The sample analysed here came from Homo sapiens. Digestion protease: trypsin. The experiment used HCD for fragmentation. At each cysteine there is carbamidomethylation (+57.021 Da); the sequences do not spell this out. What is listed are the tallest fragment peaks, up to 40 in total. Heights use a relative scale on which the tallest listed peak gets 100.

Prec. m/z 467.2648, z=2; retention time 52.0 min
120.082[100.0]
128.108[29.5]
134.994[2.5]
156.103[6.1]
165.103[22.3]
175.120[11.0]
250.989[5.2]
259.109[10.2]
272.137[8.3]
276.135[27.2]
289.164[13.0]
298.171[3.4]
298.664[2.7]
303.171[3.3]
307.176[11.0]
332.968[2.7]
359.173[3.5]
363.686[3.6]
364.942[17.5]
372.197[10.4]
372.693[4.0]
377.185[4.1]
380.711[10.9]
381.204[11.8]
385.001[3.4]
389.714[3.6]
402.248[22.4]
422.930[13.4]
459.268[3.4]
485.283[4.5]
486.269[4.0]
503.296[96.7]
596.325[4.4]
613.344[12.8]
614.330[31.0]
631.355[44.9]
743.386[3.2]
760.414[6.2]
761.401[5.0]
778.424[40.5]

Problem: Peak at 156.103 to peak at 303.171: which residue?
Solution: The spacing comes out at 147.068. That corresponds to phenylalanine (F), residue mass 147.068.

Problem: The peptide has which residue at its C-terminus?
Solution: Arginine (R)

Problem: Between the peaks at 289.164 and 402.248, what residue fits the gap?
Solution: The residue matching the gap of 113.084 is leucine or isoleucine (L/I), residue mass 113.084.

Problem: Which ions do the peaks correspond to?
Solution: y1 (175.12) | y2 (289.16) | y3 (402.25) | y4 (503.30) | y5 (631.36) | y6 (778.42) | y6^2+ (389.71) | b1 (156.10) | b2 (303.17) | y2-17 (272.14) | y4-18 (485.28) | y4-17 (486.27) | y5-18 (613.34) | y5-17 (614.33) | y5-18^2+ (307.18) | y6-18 (760.41) | y6-17 (761.40) | y6-18^2+ (380.71) | y6-17^2+ (381.20) | a1 (128.11) | int FQ (276.14) | int FQT-18 (359.17) | int FQT (377.19) | imm. F (120.08)

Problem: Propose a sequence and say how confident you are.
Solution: (ac)-IFQTLNR
ID confidence: confident, 99%

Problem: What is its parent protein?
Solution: Ubiquitin-associated domain-containing protein 1 (UBAC1, Q9BSL1), residues 398 to 404.

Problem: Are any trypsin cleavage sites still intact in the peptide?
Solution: No site was missed.

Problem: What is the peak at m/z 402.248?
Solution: m/z 402.248 is assigned as y3, that is, the last 3 residues (LNR), charge 1+.